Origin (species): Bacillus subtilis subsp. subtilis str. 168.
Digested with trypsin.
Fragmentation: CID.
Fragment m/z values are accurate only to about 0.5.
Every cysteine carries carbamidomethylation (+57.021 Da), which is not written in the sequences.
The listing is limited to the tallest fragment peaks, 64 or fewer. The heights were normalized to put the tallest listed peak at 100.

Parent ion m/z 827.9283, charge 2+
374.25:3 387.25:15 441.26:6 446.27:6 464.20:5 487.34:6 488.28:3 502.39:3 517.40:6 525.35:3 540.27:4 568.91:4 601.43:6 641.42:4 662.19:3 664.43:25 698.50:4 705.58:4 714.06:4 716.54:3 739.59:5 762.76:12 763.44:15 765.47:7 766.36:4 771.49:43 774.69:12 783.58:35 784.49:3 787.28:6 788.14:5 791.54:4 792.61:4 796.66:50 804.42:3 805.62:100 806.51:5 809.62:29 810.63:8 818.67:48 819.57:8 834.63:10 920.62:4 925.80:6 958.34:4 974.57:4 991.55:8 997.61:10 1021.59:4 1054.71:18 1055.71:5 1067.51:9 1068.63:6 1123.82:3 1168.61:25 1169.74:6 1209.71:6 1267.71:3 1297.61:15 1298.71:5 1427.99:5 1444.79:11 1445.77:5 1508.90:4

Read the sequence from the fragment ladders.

The precursor m/z of 827.9283 at charge 2+ translates to a neutral mass of 1653.842 Da.

y ions read from the C-terminal end; the starting point is water plus a proton (19.018):
y? 446.27: +427.25 = residues left unassigned
y? 517.40: +71.13 = A
y? 664.43: +147.03 = F
y? 763.44: +99.01 = V
y? 834.63: +71.19 = A
y? 997.61: +162.98 = Y
y? 1054.71: +57.10 = G
y? 1168.61: +113.90 = N
y? 1297.61: +129.00 = E
y? 1444.79: +147.18 = F
From: last y ion; to: whole peptide (MH+); difference: 210.06 = perhaps L/I + P (order unknown)

In the b series, reading runs from the N-terminus and begins at a proton (1.007):
b? 487.34: +486.33 = residues left unassigned
b? 601.43: +114.09 = N
b? 991.55: +390.12 = residues left unassigned
b? 1209.71: +218.16 = perhaps A + F, or A + M(+15.99), or M + S (order unknown)
b? 1508.90: +299.19 = perhaps L/I + W (order unknown)
The last b ion falls 127.94 short of MH+ minus water, which corresponds to K/Q

What the steps support is {210.06}FENGYAVFA{299.19}(K/Q); they leave the rest open.

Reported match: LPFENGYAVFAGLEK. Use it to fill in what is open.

210.06 = LP (calculated 210.137)
299.19 = GLE (calculated 299.148)
The peptide's calculated mass is 1653.840 Da.

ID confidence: very high
Peak identities:
446.27 y4
487.34 b4
517.40 y5
601.43 b5
641.42 b6-17
664.43 y6
763.44 y7
771.49 y14^2
804.42 b7-17
818.67 p-18^2
834.63 y8
974.57 b9-17
991.55 b9
997.61 y9
1054.71 y10
1055.71 y10 isotope
1168.61 y11
1169.74 y11 isotope
1209.71 b11
1297.61 y12
1298.71 y12 isotope
1444.79 y13
1445.77 y13 isotope
1508.90 b14